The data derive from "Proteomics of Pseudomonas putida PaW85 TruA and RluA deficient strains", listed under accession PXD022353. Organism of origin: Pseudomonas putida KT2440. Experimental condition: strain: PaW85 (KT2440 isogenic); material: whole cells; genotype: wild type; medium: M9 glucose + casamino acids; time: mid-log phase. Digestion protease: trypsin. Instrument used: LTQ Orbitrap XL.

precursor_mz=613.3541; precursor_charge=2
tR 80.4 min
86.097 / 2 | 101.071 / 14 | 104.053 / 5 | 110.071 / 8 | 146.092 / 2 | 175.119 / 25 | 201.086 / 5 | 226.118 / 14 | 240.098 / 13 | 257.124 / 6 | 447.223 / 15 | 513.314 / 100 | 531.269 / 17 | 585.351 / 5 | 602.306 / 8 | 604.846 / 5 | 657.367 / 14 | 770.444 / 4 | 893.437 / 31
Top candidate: AEVRLPNGTIR (good, 90%)
Modifications: none | Calculated monoisotopic mass: 1224.6939 Da | Precursor error: -0.2 ppm | Intensity explained: 53% | Taxon: Pseudomonas putida | Precursor neutral mass: 1224.694 Da | Order not shown by the fragments: A1-E2, V3-R4, P6-I10
Fragment matches: 175.119 = y1 +R; 657.367 = y6; 770.444 = y7 +L; 513.314 = y9(2+) +VR; 201.086 = b2 +AE; 604.846 = precursor-NH3(2+); 86.097 = Imm-L/I